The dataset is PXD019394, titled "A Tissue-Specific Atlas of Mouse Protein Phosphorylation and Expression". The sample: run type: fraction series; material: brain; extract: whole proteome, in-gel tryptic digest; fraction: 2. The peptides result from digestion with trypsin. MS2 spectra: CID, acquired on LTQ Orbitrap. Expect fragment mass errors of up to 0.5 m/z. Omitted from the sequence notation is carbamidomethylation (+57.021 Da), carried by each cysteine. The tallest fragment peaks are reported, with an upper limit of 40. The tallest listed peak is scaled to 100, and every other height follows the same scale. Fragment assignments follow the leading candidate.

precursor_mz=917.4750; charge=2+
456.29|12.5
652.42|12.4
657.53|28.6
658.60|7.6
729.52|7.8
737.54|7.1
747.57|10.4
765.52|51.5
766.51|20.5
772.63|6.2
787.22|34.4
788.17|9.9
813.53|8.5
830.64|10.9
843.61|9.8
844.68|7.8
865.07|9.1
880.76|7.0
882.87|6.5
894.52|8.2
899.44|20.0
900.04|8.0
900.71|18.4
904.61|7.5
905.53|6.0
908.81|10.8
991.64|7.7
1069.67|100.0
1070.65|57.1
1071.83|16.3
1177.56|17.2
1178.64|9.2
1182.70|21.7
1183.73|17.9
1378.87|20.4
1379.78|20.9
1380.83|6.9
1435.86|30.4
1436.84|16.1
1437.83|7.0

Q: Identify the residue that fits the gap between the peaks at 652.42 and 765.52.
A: Peak-to-peak difference 113.10; matches leucine or isoleucine (L/I), residue mass 113.08.

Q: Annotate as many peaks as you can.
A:
b5: 456.29
b7: 652.42
y5: 657.53
y5 M+1: 658.60
a8: 737.54
b8-18: 747.57
b8: 765.52
b8 M+1: 766.51
y6: 772.63
y14^2: 787.22
y15^2 or b16^2: 830.64
y7: 843.61
y16-18^2: 865.07
precursor-18^2: 908.81
b10: 991.64
y9: 1069.67
y9 M+1: 1070.65
b12: 1177.56
b12 M+1: 1178.64
y10: 1182.70
y10 M+1: 1183.73
y12: 1378.87
y12 M+1: 1379.78
y13: 1435.86
y13 M+1: 1436.84

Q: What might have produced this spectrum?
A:
  SSSHGPVLPEADQQILR (prob. 0.99)